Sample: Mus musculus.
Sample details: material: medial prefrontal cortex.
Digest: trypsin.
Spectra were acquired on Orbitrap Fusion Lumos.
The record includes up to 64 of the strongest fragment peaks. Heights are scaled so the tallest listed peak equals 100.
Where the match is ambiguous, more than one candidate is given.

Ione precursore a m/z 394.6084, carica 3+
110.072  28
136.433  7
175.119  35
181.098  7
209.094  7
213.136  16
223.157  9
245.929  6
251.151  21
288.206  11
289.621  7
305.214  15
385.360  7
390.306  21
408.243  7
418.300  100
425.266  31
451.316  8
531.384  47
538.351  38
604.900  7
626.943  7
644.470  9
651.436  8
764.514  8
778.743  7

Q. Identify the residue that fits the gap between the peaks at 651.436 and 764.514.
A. The difference is 113.078, which corresponds to leucine or isoleucine (L/I), residue mass 113.084.

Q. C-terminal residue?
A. Arginine, i.e. R.

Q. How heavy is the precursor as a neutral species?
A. 1180.803 Da; that is (m/z − 1.00728) times 3.

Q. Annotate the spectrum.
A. 175.119 = y1 | 288.206 = y2 | 425.266 = y3 | 213.136 = y3^2 | 538.351 = y4 | 651.436 = y5 | 764.514 = y6 | 418.300 = b1 | 531.384 = b2 | 644.470 = b3 | 408.243 = y3-NH3 | 390.306 = a1 | 223.157 = int LH-CO | 251.151 = int LH | 110.072 = imm. H | 305.214 = cleaved tag

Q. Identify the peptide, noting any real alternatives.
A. [+304.2071]-LIILHLR - 99%

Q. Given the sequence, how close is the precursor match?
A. Calculated m/z 394.6066 implies an error of +4.5 ppm.

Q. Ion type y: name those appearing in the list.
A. y1, y2, y3, y4, y5 and y6.